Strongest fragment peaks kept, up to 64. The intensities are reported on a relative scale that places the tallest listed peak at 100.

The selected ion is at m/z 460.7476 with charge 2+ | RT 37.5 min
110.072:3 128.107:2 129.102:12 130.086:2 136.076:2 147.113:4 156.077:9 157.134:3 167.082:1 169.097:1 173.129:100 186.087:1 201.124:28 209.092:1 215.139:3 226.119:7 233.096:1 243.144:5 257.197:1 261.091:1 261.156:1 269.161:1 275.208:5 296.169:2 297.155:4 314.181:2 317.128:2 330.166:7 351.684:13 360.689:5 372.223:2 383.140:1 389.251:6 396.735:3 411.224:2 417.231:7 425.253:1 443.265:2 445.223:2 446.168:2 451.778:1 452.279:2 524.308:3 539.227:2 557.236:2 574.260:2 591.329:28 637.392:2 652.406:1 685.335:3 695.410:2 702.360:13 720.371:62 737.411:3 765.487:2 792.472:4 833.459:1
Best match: SLEMANKK (confidence 99%)
Chemical formula: C38H69N11O13S
Monoisotopic mass: 919.4797 Da
Mass error: +1.0 ppm
Matched intensity: 81%
Cleavages seen: 6 of 7
Organism: Homo sapiens
Matched peaks:
mz,ion
129.10,y1-H2O
130.09,y1-NH3
147.11,y1
173.13,a2
186.09,AN internal
201.12,b2
233.10,EM-CO internal
243.14,NK internal
257.20,y2-H2O
261.09,EM internal
275.21,y2
296.17,y5²⁺
314.18,ANK internal
317.13,MAN internal
330.17,b3
351.68,y6-H2O²⁺
360.69,y6²⁺
372.22,y3-NH3
389.25,y3
417.23,y7²⁺
443.27,y4-NH3
445.22,MANK internal
446.17,EMAN internal
591.33,y5
702.36,y6-H2O
720.37,y6
833.46,y7

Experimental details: Taxonomy: Homo sapiens. The fragmentation method was HCD.